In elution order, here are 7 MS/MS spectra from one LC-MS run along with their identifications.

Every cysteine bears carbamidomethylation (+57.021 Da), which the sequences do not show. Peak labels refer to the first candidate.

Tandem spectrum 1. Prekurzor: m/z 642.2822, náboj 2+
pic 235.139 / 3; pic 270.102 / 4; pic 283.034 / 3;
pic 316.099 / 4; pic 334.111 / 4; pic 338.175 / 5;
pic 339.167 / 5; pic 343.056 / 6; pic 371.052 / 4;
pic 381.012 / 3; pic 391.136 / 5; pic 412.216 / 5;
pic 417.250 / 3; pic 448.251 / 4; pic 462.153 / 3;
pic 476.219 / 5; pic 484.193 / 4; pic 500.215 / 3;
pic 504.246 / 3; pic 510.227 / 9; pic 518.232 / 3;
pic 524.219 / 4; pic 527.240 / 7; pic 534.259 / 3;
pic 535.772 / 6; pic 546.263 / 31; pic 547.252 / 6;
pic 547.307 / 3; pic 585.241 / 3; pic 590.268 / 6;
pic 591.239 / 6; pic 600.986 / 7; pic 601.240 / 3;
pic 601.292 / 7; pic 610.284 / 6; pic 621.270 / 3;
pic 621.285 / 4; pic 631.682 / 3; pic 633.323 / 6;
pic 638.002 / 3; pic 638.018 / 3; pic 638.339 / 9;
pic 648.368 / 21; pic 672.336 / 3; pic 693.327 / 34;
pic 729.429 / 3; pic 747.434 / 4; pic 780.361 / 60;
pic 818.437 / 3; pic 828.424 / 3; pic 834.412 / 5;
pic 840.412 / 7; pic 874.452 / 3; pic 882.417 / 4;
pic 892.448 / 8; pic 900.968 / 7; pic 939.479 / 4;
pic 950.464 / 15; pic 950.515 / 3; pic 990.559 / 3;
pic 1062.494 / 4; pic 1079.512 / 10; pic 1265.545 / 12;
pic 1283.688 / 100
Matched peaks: 316.099 is b3-18 | 334.111 is b3 | 527.240 is b6-64 | 546.263 is y5 | 591.239 is b6 | 610.284 is precursor-64^2+ | 693.327 is y6 | 780.361 is y7 | 950.464 is y9 | 1062.494 is y10-17 | 1079.512 is y10
Rank 1: GM[Oxidation]EGLSFGANER
ID confidence: 90%

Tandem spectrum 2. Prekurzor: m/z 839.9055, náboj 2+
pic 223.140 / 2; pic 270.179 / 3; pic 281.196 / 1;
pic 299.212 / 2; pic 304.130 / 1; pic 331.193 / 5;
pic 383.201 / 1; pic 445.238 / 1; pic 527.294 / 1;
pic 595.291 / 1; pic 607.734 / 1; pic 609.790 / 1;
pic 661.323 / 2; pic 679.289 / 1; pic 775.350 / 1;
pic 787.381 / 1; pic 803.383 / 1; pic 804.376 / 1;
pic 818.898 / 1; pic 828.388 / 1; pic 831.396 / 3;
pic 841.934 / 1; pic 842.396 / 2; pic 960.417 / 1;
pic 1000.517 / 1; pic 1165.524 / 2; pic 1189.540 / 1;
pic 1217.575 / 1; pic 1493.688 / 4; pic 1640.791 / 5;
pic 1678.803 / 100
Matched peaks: 281.196 is b3-18 | 299.212 is b3 | 331.193 is y3 | 679.289 is y6 | 831.396 is precursor-17^2+ | 1000.517 is b10 | 1165.524 is y10 | 1217.575 is b12 | 1493.688 is y14 | 1678.803 is precursor
Rank 1: GKLGGTCLNVGCMPSK
ID confidence: 90%

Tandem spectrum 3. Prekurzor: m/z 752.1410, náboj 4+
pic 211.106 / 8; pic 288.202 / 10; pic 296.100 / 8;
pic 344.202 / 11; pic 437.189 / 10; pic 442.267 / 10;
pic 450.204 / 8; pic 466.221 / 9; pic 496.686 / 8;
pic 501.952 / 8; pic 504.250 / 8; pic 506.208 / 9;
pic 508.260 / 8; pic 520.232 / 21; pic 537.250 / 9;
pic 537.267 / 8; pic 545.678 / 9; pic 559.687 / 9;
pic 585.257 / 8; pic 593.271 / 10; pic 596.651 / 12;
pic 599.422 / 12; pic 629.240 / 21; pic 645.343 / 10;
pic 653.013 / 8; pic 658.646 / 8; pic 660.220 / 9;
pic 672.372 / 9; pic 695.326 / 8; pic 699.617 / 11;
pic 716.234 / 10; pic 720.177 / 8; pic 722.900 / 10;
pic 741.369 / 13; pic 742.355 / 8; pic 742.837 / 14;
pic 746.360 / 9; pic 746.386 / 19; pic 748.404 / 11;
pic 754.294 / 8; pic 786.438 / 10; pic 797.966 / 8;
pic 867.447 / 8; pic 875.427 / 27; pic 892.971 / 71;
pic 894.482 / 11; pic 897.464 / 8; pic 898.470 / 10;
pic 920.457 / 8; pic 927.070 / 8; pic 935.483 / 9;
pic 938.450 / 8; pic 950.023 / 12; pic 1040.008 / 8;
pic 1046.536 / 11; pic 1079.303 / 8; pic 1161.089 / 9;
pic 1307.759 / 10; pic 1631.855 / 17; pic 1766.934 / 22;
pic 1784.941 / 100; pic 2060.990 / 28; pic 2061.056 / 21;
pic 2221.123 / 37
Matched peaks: 288.202 is y2 | 599.422 is y5 | 722.900 is y12^2+ | 892.971 is y16^2+ | 897.464 is y24^3+ | 1307.759 is y11 | 1766.934 is y16-18 | 1784.941 is y16 | 2061.056 is y18 | 2221.123 is y19
Rank 1: LTTGIEAVCYIPGEGHNLQEHSVVLIR
ID confidence: 90%

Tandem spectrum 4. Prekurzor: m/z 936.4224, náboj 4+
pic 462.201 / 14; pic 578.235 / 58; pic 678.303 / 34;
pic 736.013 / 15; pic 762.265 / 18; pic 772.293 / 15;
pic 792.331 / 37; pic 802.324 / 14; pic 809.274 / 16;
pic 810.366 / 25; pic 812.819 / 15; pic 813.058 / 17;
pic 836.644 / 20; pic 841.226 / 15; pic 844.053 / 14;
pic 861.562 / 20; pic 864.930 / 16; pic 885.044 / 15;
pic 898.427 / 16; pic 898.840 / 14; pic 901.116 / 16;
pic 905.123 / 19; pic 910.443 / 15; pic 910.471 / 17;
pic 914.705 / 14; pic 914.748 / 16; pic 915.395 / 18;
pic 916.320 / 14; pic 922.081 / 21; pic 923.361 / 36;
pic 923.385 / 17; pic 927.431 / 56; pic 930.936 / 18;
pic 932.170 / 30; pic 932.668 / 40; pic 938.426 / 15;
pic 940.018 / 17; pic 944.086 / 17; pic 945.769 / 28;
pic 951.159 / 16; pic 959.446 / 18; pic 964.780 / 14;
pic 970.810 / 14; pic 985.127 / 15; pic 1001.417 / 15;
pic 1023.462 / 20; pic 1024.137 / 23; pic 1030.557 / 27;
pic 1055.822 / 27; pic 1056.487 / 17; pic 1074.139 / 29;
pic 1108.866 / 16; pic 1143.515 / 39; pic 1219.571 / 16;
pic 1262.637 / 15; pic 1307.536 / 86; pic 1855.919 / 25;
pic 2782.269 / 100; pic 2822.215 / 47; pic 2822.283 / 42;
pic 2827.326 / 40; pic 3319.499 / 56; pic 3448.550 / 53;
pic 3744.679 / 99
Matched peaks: 578.235 is y4 | 736.013 is b18^3+ | 792.331 is y6 | 810.366 is b7 | 923.361 is y7 | 932.170 is precursor-17^4+ | 1055.822 is b27^3+ | 1307.536 is y11 | 3319.499 is y28 | 3448.550 is y29
Rank 1: FFETDAVTTQFRPHHFPFTEPSAEMDVQCDR
ID confidence: 90%

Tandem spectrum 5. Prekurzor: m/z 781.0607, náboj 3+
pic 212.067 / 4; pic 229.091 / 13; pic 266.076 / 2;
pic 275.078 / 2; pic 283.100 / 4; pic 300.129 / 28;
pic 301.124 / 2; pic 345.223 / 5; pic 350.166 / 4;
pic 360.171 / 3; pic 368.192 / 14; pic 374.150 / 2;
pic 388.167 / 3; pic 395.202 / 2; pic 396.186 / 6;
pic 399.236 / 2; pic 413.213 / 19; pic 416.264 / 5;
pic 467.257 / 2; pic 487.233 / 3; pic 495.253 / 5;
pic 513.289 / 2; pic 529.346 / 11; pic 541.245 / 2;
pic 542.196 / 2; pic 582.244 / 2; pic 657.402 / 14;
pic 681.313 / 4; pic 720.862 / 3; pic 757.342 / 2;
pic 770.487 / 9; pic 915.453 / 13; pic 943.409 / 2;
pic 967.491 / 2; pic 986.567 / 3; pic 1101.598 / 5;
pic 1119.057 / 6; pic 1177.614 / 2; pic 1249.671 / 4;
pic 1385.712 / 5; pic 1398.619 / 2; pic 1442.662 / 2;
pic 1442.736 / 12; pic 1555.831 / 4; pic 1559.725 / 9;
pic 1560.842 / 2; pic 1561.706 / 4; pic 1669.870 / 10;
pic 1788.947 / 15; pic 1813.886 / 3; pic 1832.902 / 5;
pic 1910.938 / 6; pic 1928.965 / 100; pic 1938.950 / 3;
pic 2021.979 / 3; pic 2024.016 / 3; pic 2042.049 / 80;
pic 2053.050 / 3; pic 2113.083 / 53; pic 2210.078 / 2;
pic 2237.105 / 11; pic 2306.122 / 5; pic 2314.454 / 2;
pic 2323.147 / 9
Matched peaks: 212.067 is b2-17 | 229.091 is b2 | 283.100 is b3-17 | 300.129 is b3 | 345.223 is y3 | 374.150 is internal-VCN | 388.167 is internal-CNI | 395.202 is b4-18 | 396.186 is b4-17 | 399.236 is y4-17 | 413.213 is b4 | 416.264 is y4 | 487.233 is internal-IVCN | 495.253 is b5-17 | 529.346 is y5 | 657.402 is y6 | 770.487 is y7 | 915.453 is y16^2+ | 986.567 is y9 | 1101.598 is y10 | 1385.712 is y12 | 1442.662 is b13 | 1442.736 is y13 | 1555.831 is y14 | 1669.870 is y15 | 1910.938 is y17-18 | 1928.965 is y17 | 2024.016 is y18-18 | 2042.049 is y18 | 2113.083 is y19 | 2210.078 is y20-17
Rank 1: NNAIVCNIGHFDSEIQIAGLR
ID confidence: 99%

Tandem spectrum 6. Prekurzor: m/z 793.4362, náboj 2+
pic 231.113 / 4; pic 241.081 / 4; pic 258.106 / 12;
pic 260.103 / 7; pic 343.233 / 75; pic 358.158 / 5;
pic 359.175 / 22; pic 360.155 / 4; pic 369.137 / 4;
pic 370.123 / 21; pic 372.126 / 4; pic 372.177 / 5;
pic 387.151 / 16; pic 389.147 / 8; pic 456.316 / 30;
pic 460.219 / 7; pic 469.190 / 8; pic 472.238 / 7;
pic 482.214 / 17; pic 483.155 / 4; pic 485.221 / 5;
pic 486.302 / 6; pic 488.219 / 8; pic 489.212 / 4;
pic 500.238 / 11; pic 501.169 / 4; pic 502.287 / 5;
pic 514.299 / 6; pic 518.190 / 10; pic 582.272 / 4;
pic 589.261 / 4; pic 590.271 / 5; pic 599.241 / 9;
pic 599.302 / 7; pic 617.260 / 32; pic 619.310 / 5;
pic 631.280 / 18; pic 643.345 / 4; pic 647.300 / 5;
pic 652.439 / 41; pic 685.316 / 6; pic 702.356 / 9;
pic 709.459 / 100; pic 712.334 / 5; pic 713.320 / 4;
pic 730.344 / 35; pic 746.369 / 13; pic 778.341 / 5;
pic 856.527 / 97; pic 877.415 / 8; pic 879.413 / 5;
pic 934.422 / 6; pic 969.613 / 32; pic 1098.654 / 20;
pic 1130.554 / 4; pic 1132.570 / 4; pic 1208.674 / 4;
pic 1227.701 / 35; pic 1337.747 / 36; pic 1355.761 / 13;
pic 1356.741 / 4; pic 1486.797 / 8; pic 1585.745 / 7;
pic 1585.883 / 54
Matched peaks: 231.113 is b2 | 258.106 is internal-QE | 343.233 is y3 | 359.175 is b3 | 369.137 is internal-QEE-18 | 372.177 is internal-EEI | 387.151 is internal-QEE | 389.147 is internal-MQE | 456.316 is y4 | 460.219 is a4 | 488.219 is b4 | 500.238 is internal-QEEI | 518.190 is internal-MQEE | 589.261 is a5 | 599.241 is b5-18 | 617.260 is b5 | 652.439 is y6 | 709.459 is y7 | 712.334 is b6-18 | 713.320 is b6-17 | 730.344 is b6 | 856.527 is y8 | 877.415 is b7 | 969.613 is y9 | 1098.654 is y10 | 1130.554 is b10 | 1227.701 is y11 | 1337.747 is y12-18 | 1355.761 is y12 | 1486.797 is y13
Rank 1: VMQEEIFGPVLPVK
ID confidence: 99%

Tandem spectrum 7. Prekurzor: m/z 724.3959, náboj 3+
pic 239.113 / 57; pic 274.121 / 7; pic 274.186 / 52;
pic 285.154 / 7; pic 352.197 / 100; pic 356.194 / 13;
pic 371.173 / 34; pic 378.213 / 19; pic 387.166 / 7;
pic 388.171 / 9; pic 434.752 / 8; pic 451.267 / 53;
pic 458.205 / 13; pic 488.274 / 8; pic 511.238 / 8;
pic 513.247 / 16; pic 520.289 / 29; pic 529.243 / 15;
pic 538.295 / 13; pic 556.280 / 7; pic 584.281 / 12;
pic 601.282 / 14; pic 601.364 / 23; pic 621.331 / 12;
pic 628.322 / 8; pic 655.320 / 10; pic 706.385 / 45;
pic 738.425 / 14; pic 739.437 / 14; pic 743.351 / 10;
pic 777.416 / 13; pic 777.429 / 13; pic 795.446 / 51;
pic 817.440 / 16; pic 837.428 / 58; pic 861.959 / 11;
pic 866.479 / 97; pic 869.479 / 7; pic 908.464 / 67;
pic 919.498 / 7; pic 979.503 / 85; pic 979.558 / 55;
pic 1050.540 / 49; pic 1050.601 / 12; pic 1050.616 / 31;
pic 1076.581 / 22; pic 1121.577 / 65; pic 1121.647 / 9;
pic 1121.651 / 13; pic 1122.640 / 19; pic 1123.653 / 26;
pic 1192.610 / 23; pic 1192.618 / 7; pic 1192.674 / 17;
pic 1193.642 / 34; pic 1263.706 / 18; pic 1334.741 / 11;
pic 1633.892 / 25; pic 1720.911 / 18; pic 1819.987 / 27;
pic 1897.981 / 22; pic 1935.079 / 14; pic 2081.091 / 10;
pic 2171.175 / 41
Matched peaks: 239.113 is b2 | 274.121 is internal-AMA | 274.186 is y2 | 285.154 is internal-AAAA | 352.197 is b3 | 371.173 is internal-PAMA | 387.166 is internal-SPAM | 451.267 is b4 | 488.274 is y4 | 513.247 is internal-PAMAAA | 520.289 is b5-18 | 538.295 is b5 | 601.364 is y5 | 706.385 is b7 | 738.425 is y6 | 777.429 is y7-18 | 795.446 is y7 | 817.440 is y17^2+ | 837.428 is b8 | 866.479 is y8 | 908.464 is b9 | 979.503 is b10 | 979.558 is y9 | 1050.540 is b11 | 1050.601 is y10 | 1121.577 is b12 | 1121.647 is y11 | 1192.610 is b13 | 1192.674 is y12 | 1263.706 is y13 | 1334.741 is y14 | 1633.892 is y17 | 1720.911 is y18 | 1819.987 is y19 | 1897.981 is b20 | 2171.175 is precursor
Rank 1: THLVSPAMAAAAAIAGHLVDVR
ID confidence: 99%

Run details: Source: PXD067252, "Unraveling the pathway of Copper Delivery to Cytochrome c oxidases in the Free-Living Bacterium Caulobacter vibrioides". The sample material stems from Caulobacter vibrioides NA1000. Sample conditions: strain: NA1000; material: whole cells. Protein cleavage by trypsin. Instrument: timsTOF Pro.